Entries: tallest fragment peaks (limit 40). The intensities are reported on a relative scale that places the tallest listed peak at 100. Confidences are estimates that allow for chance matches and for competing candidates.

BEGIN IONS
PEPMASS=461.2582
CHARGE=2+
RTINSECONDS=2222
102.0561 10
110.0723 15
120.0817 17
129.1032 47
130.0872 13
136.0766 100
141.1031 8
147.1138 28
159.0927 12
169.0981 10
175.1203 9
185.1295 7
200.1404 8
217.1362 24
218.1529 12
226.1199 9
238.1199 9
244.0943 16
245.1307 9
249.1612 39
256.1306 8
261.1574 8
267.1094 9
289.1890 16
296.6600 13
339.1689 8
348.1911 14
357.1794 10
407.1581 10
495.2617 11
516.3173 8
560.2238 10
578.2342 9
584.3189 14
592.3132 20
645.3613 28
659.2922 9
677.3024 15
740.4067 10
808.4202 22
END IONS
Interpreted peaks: y1 +K (147.1138), y2 +A (218.1529), y3 +A (289.1890), y5 +NI (516.3173), y6 +E (645.3613), y7 +Y (808.4202), y1-H2O (129.1032), y1-NH3 (130.0872), y2-H2O (200.1404), a2 (249.1612), int(IA) (185.1295), int(EN) (244.0943), int(ENI-H2O) (339.1689), int(ENI) (357.1794), int(YEN) (407.1581), imm(E) (102.0561), imm(Y) (136.0766)
Proposed sequence: LYENIAAK - 0.99
Matched intensity: 58%; Backbone bonds with an ion: 6 of 7; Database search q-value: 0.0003; Protein match: Protein transport protein SEC23 (SEC23, Q5A455); Taxon: Candida albicans

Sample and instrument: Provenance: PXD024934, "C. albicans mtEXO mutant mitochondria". Organism of origin: Candida albicans. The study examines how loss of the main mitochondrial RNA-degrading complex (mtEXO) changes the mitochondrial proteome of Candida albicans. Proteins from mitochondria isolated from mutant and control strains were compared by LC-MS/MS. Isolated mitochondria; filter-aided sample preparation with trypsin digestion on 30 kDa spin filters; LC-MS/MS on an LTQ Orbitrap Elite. Sample details: material: isolated mitochondria; extract: FASP trypsin digest. Digest: trypsin. Fragmentation: HCD; instrument: LTQ Orbitrap Elite.